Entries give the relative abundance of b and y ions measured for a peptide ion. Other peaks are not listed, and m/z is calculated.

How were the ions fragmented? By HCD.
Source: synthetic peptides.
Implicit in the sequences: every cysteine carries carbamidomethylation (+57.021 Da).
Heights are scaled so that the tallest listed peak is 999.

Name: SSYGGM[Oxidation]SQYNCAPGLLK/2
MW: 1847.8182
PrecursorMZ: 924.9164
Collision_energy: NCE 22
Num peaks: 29
147.113 124 y1
260.197 210 y2
373.281 28 y3
395.156 33 b4
430.302 44 y4
527.355 999 y5
598.392 201 y6
599.213 94 b6
686.245 42 b7
699.331 51 y12 2+
727.842 65 y13 2+
756.353 245 y14 2+
758.423 150 y7
814.304 107 b8
837.884 441 y15 2+
872.466 290 y8
881.400 47 y16 2+
977.367 101 b9
1035.529 313 y9
1091.410 57 b10
1163.588 114 y10
1250.620 267 y11
1322.478 271 b12
1397.655 34 y12
1454.677 26 y13
1511.698 46 y14
1589.636 62 b15
1674.761 16 y15
1702.720 40 b16

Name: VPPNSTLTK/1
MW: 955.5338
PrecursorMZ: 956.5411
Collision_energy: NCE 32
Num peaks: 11
197.128 93 b2
361.245 48 y3
462.292 58 y4
495.256 55 b5
549.324 88 y5
596.304 71 b6
663.367 38 y6
709.388 468 b7
760.420 423 y7
810.436 243 b8
857.473 999 y8

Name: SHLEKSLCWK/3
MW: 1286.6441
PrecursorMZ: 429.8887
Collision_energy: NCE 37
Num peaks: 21
147.113 134 y1
225.098 999 b2
247.115 4 y3 2+
298.164 81 b5 2+
303.657 9 y4 2+
333.192 292 y2
338.182 350 b3
341.680 16 b6 2+
411.221 24 y6 2+
467.225 104 b4
475.742 5 y7 2+
493.223 342 y3
532.284 11 y8 2+
595.320 22 b5
600.813 4 y9 2+
606.307 92 y4
682.352 11 b6
693.339 152 y5
795.436 3 b7
821.434 46 y6
950.476 18 y7

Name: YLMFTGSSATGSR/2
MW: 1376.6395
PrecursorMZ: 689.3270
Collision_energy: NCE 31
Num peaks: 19
175.119 195 y1
262.151 12 y2
277.155 999 b2
319.172 47 y3
408.195 192 b3
412.199 27 y9 2+
420.220 60 y4
485.733 28 y10 2+
491.257 67 y5
551.253 19 y11 2+
555.264 19 b4
578.289 115 y6
656.311 16 b5
665.321 151 y7
722.343 652 y8
823.390 876 y9
970.459 714 y10
1101.499 605 y11
1214.583 33 y12

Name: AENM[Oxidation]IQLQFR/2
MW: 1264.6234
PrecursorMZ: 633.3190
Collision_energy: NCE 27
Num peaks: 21
175.119 134 y1
201.087 204 b2
315.130 204 b3
322.187 334 y2
402.740 6 y6 2+
450.246 402 y3
462.165 354 b4
476.258 47 y7 2+
533.279 414 y8 2+
563.330 541 y4
575.249 125 b5
597.800 30 y9 2+
691.389 999 y5
703.308 67 b6
804.473 584 y6
816.392 49 b7
944.451 24 b8
951.508 138 y7
1065.551 160 y8
1091.519 17 b9
1194.594 3 y9

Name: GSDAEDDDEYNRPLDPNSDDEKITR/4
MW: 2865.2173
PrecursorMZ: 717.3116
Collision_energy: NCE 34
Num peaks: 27
145.061 222 b2
175.119 390 y1
260.088 520 b3
276.167 158 y2
323.698 62 y5 2+
331.125 183 b4
389.251 170 y3
438.725 60 y7 2+
482.241 80 y8 2+
517.346 137 y4
539.262 133 y9 2+
587.789 999 y10 2+
646.388 185 y5
750.370 74 y13 2+
761.415 254 y6
803.026 142 y20 3+
828.421 81 y14 2+
876.442 185 y7
885.442 214 y15 2+
963.474 414 y8
966.974 152 y16 2+
1031.495 142 y17 2+
1077.517 158 y9
1089.009 151 y18 2+
1146.522 99 y19 2+
1174.570 566 y10
1204.036 87 y20 2+

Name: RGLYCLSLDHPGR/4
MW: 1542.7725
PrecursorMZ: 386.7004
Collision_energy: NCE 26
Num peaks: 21
165.100 26 y3 2+
175.119 288 y1
214.130 29 b2
232.140 40 y2
233.630 230 y4 2+
291.143 215 y5 2+
327.214 825 b3
329.193 774 y3
347.685 235 y6 2+
352.175 44 y9 3+
382.200 134 b6 2+
391.201 913 y7 2+
447.743 405 y8 2+
466.252 653 y4
490.277 999 b4
527.759 95 y9 2+
581.279 438 y5
650.308 420 b5
694.363 157 y6
763.392 37 b6
781.395 279 y7

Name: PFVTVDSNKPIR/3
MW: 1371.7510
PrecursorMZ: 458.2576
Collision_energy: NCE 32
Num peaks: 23
175.119 210 y1
193.132 44 y3 2+
245.128 555 b2
257.179 24 y4 2+
288.203 54 y2
314.200 37 y5 2+
344.197 155 b3
357.716 216 y6 2+
385.256 999 y3
415.230 270 y7 2+
445.245 95 b4
464.764 348 y8 2+
513.351 174 y4
515.288 854 y9 2+
544.313 20 b5
564.822 630 y10 2+
627.394 121 y5
638.356 352 y11 2+
659.340 69 b6
714.426 340 y6
829.453 671 y7
928.521 331 y8
1029.569 455 y9